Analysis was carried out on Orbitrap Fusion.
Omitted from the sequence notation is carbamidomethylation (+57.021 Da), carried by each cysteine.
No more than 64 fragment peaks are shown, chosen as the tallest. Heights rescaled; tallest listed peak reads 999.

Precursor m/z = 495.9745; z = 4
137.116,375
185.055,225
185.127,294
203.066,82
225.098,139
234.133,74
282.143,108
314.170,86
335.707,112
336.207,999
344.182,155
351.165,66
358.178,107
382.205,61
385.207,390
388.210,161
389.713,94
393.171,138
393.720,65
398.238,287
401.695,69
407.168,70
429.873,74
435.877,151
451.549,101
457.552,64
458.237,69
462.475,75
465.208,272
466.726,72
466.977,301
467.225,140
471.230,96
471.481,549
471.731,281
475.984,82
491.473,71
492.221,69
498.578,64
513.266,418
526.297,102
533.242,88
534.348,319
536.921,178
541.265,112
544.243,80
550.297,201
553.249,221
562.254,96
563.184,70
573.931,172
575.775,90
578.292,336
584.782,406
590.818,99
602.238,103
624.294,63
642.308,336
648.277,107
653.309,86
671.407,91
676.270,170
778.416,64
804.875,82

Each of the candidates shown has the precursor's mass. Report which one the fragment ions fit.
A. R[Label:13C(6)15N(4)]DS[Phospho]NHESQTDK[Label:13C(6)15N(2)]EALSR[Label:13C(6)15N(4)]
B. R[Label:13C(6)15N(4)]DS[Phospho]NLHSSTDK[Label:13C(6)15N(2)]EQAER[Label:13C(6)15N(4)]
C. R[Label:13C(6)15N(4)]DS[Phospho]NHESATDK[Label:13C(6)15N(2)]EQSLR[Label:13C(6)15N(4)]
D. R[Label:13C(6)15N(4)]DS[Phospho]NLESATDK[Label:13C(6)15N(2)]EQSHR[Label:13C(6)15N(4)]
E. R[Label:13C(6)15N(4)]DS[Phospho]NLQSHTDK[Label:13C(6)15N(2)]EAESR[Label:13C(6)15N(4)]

Option B. Matched fragment ions of the b and y series: 3 for A, 16 for B, 4 for C, 6 for D and 6 for E.

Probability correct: 99%
Interpreted peaks: 185.13 y_1, 314.17 y_2, 385.21 y_3, 513.27 y_4, 642.31 y_5, 778.42 y_6, 389.71 y_6²⁺, 541.27 y_9²⁺, 584.78 y_10²⁺, 653.31 y_11²⁺, 435.88 y_11³⁺, 282.14 b_2, 563.18 b_4, 676.27 b_5, 407.17 b_6²⁺, 602.24 b_10²⁺, 624.29 y_5-H2O, 575.78 y_10-H2O²⁺, 351.17 b_3-H3PO4, 465.21 b_4-H3PO4, 578.29 b_5-H3PO4, 358.18 b_6-H3PO4²⁺, 401.70 b_7-H3PO4²⁺, 553.25 b_10-H3PO4²⁺, 648.28 a_5, 471.48 precursor-H3PO4⁴⁺, 491.47 precursor-H2O⁴⁺, 225.10 int HS, 471.73 precursor-H3PO4⁴⁺ isotope